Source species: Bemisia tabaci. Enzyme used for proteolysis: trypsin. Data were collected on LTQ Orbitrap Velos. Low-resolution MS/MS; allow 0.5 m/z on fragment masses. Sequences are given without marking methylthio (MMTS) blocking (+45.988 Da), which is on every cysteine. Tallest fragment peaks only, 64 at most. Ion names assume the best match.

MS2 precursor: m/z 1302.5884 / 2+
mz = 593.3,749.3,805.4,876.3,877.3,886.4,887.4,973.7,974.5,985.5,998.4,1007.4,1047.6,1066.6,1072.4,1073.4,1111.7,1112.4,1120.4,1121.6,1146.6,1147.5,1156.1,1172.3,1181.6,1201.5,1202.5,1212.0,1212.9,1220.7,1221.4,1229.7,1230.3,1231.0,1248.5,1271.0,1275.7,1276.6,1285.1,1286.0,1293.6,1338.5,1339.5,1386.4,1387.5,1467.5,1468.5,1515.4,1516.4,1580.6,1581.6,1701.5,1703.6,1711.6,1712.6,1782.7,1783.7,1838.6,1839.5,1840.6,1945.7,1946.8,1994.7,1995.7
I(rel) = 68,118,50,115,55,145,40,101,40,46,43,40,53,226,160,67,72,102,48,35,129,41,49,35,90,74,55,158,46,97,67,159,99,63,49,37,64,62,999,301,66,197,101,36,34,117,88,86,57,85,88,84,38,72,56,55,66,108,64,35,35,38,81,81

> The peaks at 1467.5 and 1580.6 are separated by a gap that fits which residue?
Between the peaks lies a gap of 113.1, matching leucine or isoleucine (L/I), for which the residue mass is 113.1.

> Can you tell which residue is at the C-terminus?
That is lysine (K).

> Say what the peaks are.
y5+ = 593.3, y7+ = 749.3, b8-NH3+ = 876.3, b8-NH3+ iso1 = 877.3, y8+ = 886.4, y8+ iso1 = 887.4, y17++ = 973.7, y9+ = 985.5, b9-NH3+ = 1007.4, y19++ = 1066.6, y10+ = 1072.4, y10+ iso1 = 1073.4, b10-NH3+ = 1120.4, b10-NH3+ iso1 = 1121.6, y21++ = 1181.6, y11+ = 1201.5, y11+ iso1 = 1202.5, y22-H2O++ or b22++ = 1229.7, b11-H2O+ = 1248.5, prec-H2O++ = 1293.6, y12+ = 1338.5, y12+ iso1 = 1339.5, b12-NH3+ = 1386.4, b12-NH3+ iso1 = 1387.5, y13+ = 1467.5, y13+ iso1 = 1468.5, y14+ = 1580.6, y14+ iso1 = 1581.6, y15+ = 1711.6, y15+ iso1 = 1712.6, y16+ = 1782.7, y16+ iso1 = 1783.7, y17+ = 1945.7, y17+ iso1 = 1946.8

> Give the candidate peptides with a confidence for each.
QNTEGEYAMLEHESVHGVVESMK, very strong, 99%

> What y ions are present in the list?
y5, y7, y8, y9, y10, y11, y12, y13, y14, y15, y16, y17, y19 and y21.

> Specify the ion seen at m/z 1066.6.
At m/z 1066.6 the ion is y19++, which denotes the last 19 residues (GEYAMLEHESVHGVVESMK), charge 2+.